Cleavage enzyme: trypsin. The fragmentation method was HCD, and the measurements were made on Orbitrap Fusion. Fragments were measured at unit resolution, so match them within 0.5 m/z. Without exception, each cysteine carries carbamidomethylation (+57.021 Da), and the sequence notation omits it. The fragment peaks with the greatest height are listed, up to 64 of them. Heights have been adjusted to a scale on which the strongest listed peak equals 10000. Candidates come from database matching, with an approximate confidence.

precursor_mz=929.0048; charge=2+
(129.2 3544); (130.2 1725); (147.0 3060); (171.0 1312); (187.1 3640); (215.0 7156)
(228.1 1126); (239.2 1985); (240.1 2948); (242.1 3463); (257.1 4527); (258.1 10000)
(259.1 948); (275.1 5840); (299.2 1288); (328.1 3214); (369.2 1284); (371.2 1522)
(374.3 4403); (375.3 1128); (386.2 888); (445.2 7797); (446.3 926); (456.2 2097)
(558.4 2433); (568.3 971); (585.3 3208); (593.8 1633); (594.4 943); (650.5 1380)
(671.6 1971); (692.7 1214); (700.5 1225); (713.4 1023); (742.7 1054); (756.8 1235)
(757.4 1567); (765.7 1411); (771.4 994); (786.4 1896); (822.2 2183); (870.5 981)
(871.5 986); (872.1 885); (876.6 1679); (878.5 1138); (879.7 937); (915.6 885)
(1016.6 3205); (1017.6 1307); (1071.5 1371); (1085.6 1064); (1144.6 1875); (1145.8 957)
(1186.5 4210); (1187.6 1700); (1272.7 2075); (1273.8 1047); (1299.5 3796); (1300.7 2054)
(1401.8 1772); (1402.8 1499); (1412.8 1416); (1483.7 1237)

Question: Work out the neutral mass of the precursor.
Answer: The calculation (m/z − 1.00728) × 2 returns 1855.995 Da.

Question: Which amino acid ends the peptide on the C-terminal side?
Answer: K (lysine).

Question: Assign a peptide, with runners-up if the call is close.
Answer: DVLQEQKTEDIIAVQK (prob. 0.99)

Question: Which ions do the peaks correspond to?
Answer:
147.0: y1
187.1: a2
215.0: b2
257.1: y2-H2O
258.1: y2-NH3
275.1: y2
328.1: b3
374.3: y3
375.3: y3 isotope
445.2: y4
446.3: y4 isotope
456.2: b4
558.4: y5
568.3: b5-NH3
585.3: b5
593.8: b10 2+
713.4: b6
786.4: y7
822.2: y14 2+
871.5: y15 2+
915.6: y8
1016.6: y9
1017.6: y9 isotope
1071.5: b9
1144.6: y10
1145.8: y10 isotope
1186.5: b10
1187.6: b10 isotope
1272.7: y11
1273.8: y11 isotope
1299.5: b11
1300.7: b11 isotope
1401.8: y12
1402.8: y12 isotope
1483.7: b13

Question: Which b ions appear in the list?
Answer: b2, b3, b4, b5, b6, b9, b10, b11 and b13.